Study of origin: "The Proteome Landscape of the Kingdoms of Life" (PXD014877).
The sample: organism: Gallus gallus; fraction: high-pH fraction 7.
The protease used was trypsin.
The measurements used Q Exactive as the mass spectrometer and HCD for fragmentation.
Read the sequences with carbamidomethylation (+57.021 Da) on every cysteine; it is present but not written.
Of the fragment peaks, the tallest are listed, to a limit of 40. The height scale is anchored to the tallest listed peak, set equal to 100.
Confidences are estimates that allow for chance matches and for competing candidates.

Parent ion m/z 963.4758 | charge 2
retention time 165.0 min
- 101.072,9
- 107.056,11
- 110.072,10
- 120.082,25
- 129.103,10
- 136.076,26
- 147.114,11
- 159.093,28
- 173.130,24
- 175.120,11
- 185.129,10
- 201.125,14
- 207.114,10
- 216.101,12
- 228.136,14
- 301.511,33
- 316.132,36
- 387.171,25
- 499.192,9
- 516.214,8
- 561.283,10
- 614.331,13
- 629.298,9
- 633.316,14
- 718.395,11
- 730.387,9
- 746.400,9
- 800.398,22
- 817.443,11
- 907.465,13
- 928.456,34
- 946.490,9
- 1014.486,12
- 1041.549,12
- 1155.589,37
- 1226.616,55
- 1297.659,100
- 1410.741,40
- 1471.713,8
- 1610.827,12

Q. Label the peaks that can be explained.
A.
m/z 175.120: y1 +R
m/z 614.331: y4 +YLY
m/z 800.398: y6 +AD
m/z 928.456: y7 +Q
m/z 1041.549: y8 +I
m/z 1155.589: y9 +N
m/z 1226.616: y10 +A
m/z 1297.659: y11 +A
m/z 1410.741: y12 +I
m/z 1610.827: y14 +AE
m/z 316.132: b2 +WE
m/z 387.171: b3 +A
m/z 516.214: b4 +E
m/z 629.298: b5 +I
m/z 185.129: internal IA
m/z 228.136: internal NI
m/z 101.072: imm Q
m/z 136.076: imm Y
m/z 159.093: imm W

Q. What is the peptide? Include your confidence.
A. WEAEIAANIQADYLYR
How sure: 99%

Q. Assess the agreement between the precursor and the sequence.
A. Error in ppm: +2.7 (calculated m/z 963.4732).

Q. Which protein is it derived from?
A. NADH dehydrogenase [ubiquinone] iron-sulfur protein 8, mitochondrial (NDUFS8, O00217, Homo sapiens), residues 195 to 210 (not unique: other genes encoding it, 7).

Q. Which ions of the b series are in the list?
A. b2, b3, b4 and b5.

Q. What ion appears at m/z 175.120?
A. At m/z 175.120: y1, corresponding to the last residue (R), charge 1+.